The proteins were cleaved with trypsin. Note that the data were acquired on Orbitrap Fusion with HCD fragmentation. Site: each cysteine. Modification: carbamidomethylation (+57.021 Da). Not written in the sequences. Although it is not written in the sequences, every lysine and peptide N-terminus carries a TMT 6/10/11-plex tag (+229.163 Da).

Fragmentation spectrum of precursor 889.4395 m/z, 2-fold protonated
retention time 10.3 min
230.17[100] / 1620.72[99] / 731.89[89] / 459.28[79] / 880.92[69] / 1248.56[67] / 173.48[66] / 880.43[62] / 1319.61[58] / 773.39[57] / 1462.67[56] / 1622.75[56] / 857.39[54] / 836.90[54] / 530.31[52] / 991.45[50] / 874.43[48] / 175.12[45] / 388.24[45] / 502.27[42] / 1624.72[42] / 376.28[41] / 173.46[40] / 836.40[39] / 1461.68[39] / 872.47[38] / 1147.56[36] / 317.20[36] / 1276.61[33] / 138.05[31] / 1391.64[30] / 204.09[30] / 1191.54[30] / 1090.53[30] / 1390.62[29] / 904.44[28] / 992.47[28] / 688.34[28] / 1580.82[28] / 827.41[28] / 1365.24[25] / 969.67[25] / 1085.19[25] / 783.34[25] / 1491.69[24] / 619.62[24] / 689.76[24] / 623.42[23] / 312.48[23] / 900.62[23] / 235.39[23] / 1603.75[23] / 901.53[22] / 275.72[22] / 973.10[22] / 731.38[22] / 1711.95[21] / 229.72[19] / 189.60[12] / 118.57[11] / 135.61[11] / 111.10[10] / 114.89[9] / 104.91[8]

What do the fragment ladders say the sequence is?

In neutral form, the 2+ precursor at m/z 889.4395 has a mass of 1776.864 Da.

The y series goes from the C-terminus, and its starting value is water plus a proton (19.018):
y1 175.12: +156.10 = R
y? 502.27: +327.15 = unidentified residues
y? 688.34: +186.07 = a mass that would fit W, or A + D, or E + G
y? 874.43: +186.09 = a mass that would fit W, or S + V
y? 1191.54: +317.11 = a mass that would fit M + W
y? 1248.56: +57.02 = G
y? 1319.61: +71.05 = A
y? 1461.68: +142.07 = a mass that would fit A + A
Taking the last y ion from MH+ leaves 316.19 = S with the terminal +229.16

The b ladder begins at 1.007 (a proton) and is read from the N-terminus:
b1 317.20: +316.19 = S with the terminal +229.16
b2 388.24: +71.04 = A
b3 459.28: +71.04 = A
b4 530.31: +71.03 = A
b? 773.39: +243.08 = a mass that would fit D + Q, or E + N
b? 904.44: +131.05 = M
b? 991.45: +87.01 = S
b? 1090.53: +99.08 = V
b? 1147.56: +57.03 = G
b? 1276.61: +129.05 = E
b? 1603.75: +327.14 = unidentified residues
Last b ion to whole peptide (MH+, less water): 156.11 = R

Between the cleavages of b 773.39 and y 1191.54, by the precursor mass: 186.05 = a mass that would fit A + D, or E + G

So far the sequence reads SAAAG[186.05 Da]MSVGE[327.14 Da]R, with masses in place of the unread parts.

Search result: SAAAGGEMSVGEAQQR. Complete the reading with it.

186.05 = GE (calculated 186.064)
327.14 = AQQ (calculated 327.154)
Total: 1776.863 Da calculated, 1776.864 Da from the precursor.

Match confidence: firm, 99%
Marked peaks:
y1	175.12
tag ion	230.17
b1	317.20
b2	388.24
b3	459.28
y4	502.27
b4	530.31
y6	688.34
b7	773.39
y8	874.43
precursor-18^2	880.43
precursor-17^2	880.92
b8	904.44
b9	991.45
b10	1090.53
b11	1147.56
y11	1191.54
y12	1248.56
b12	1276.61
y13	1319.61
y14	1390.62
y15	1461.68
b15	1603.75